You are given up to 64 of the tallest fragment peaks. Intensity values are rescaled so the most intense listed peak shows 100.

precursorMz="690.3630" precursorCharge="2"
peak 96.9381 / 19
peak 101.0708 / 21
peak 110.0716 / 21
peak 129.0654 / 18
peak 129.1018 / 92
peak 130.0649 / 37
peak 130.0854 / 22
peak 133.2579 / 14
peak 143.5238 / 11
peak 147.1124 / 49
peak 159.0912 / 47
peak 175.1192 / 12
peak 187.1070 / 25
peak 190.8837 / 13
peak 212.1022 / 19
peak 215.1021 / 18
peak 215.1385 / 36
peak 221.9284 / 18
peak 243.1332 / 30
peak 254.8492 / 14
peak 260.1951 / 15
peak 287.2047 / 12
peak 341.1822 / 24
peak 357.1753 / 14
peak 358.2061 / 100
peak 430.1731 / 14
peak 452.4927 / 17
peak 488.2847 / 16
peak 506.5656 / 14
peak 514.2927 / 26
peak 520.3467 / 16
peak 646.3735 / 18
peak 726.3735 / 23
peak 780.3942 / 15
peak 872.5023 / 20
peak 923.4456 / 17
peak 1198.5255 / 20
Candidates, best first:
1. IENSTAHIGVPNK (prob. 0.99)
Precursor error: -6.5 ppm
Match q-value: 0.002
Protein's organism: Nitrospira moscoviensis
Order not shown by the fragments: I1-E2, S4-I8, P11-N12
Peak labels: immonium H 110.07, y1-H2O 129.10, y1-NH3 130.09, y1 147.11, a2 215.14, b2 243.13, y3-NH3 341.18, b3 357.18, y3 358.21, y5 514.29, b9 923.45

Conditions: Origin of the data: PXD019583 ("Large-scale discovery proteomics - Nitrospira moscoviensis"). The sample was obtained from Nitrospira moscoviensis. Sample details: run type: fraction series; strain: M-1; genome: NZ_CP011801.1; material: cells; medium: NOB mineral salts medium with nitrite; setting: membrane bioreactor, steady state; extract: soluble protein fraction, high pH reversed-phase fractionated; fraction: high pH fraction 3. Protein cleavage by trypsin. The experiment used Q Exactive as its mass spectrometer.